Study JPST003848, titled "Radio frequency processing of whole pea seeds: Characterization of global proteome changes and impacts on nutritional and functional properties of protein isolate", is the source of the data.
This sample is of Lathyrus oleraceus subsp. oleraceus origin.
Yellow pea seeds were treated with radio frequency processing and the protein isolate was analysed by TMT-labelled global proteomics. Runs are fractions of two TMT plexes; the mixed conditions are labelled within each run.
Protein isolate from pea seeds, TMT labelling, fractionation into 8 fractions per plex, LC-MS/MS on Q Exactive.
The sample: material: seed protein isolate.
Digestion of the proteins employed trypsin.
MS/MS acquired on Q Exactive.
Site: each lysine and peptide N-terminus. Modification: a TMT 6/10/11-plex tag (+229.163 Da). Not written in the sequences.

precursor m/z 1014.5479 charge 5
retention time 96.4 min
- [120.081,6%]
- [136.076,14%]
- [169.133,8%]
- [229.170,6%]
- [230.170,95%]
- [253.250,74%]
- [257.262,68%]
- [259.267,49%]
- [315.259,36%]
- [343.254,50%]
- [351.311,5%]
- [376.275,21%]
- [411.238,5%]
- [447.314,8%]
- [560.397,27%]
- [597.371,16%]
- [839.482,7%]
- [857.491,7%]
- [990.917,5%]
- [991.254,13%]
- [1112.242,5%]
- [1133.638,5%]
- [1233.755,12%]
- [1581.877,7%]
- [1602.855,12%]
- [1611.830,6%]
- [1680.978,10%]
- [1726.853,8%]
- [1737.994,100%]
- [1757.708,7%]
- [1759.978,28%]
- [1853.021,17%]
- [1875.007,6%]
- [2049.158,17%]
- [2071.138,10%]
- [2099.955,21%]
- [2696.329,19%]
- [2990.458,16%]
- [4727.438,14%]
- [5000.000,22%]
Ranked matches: {"LPAGTTSYLVNQDDEEDLRLVDLVIPVNGPGKFEAFDLAK + a sodium ion in place of a proton (+21.982 Da) (site open)": 0.40}
Measured neutral mass: 5067.703 Da
Peaks accounted for: 376.275 -> y(1) | 447.314 -> y(2) | 560.397 -> y(3) | 1680.978 -> y(11) | 1737.994 -> y(12) | 343.254 -> b(1) | 857.491 -> b(7) | 1133.638 -> b(9) | 1611.830 -> b(13) | 1726.853 -> b(14) | 2099.955 -> b(17) | 2696.329 -> b(22) | 839.482 -> b(7)-H2O | 315.259 -> a(1) | 120.081 -> F immonium | 136.076 -> Y immonium | 230.170 -> whole tag